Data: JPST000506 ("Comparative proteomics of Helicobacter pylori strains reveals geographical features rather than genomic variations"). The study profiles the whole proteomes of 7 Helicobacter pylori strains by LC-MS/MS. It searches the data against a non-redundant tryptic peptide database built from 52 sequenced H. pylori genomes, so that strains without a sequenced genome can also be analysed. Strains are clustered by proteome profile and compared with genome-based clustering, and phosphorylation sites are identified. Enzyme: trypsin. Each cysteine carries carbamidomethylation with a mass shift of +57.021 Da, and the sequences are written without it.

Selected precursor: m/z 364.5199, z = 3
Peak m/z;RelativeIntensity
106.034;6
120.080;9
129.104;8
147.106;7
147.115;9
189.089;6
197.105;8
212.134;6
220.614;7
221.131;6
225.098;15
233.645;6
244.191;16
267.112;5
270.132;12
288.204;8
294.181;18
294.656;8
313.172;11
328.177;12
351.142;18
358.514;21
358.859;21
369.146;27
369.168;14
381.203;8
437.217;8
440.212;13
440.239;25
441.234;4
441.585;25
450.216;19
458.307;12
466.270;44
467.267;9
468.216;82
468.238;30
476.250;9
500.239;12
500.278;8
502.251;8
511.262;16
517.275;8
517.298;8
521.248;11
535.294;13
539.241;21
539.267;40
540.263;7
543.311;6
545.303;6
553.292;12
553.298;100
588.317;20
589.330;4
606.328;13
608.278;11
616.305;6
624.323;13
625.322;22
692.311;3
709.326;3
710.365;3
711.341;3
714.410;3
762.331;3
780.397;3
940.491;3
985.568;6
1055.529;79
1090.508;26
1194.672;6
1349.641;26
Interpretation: SHSGVASTAFK
Reliability: 99%
Monoisotopic mass: 1090.5407 Da
Bond coverage: 7 of 10
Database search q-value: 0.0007
Observed mass: 1090.538 Da
Order not shown by the fragments: S1-H2, S3-G4, T8-A9
Peak labels:
F immonium	120.080
y1-18	129.104
y1	147.115
internal-ST	189.089
a2	197.105
b2	225.098
b6(2+)	270.132
y2	294.181
b4-18	351.142
p-18(3+)	358.514
b4	369.146
b5-18	450.216
y4	466.270
b5	468.216
a6	511.262
b6-18	521.248
y5-18	535.294
b6	539.267
y5	553.298
y6-18	606.328
b7-18	608.278
y6	624.323
b8-18	709.326